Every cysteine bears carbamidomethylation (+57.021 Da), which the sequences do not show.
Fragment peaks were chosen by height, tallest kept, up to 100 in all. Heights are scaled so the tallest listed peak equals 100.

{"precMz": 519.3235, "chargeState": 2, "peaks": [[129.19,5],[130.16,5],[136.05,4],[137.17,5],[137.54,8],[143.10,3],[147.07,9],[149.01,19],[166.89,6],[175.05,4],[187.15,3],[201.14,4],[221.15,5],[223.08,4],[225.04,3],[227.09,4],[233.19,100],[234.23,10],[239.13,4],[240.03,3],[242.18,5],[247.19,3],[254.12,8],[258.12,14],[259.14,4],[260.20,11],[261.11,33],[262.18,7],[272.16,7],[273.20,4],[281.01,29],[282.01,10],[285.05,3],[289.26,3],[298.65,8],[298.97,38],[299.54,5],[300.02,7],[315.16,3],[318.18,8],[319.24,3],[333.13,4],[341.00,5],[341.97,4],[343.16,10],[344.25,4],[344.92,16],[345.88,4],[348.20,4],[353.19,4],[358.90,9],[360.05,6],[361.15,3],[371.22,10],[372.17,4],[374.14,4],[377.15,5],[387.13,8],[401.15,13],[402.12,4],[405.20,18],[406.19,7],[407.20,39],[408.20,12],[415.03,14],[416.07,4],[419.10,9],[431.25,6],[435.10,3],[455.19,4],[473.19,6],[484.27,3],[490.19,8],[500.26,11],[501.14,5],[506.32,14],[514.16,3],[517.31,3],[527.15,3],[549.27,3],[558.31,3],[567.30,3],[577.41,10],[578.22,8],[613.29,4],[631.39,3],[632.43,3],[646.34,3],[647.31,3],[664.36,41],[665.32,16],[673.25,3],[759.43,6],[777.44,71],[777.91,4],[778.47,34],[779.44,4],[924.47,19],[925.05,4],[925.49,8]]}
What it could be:
- IFLSAVFLK [high]
Molecular formula: C53H84N10O11 | Theoretical neutral mass: 1036.6321 Da | Precursor error: +0.3 ppm | Intensity explained: 42% | Bond coverage: 8 of 8 | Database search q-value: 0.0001 | Measured neutral mass: 1036.632 Da | Order not shown by the fragments: none
Fragment assignments: 147.07 y1 | 233.19 a2 | 242.18 y2-H2O | 254.12 y4^2 | 260.20 y2 | 261.11 b2 | 374.14 b3 | 407.20 y3 | 408.20 y3 isotope | 506.32 y4 | 577.41 y5 | 613.29 b6-H2O | 631.39 b6 | 646.34 y6-H2O | 664.36 y6 | 665.32 y6 isotope | 759.43 y7-H2O | 777.44 y7 | 924.47 y8

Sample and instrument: The sample was sourced from Trichodesmium erythraeum IMS101. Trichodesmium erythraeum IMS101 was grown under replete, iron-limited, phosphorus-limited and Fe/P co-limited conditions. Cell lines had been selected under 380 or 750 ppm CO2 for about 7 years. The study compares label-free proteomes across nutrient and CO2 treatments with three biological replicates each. Sample conditions: strain: IMS101. Enzyme used for proteolysis: trypsin. MS used: Orbitrap Fusion. The fragment scans are low resolution (about ±0.5 m/z).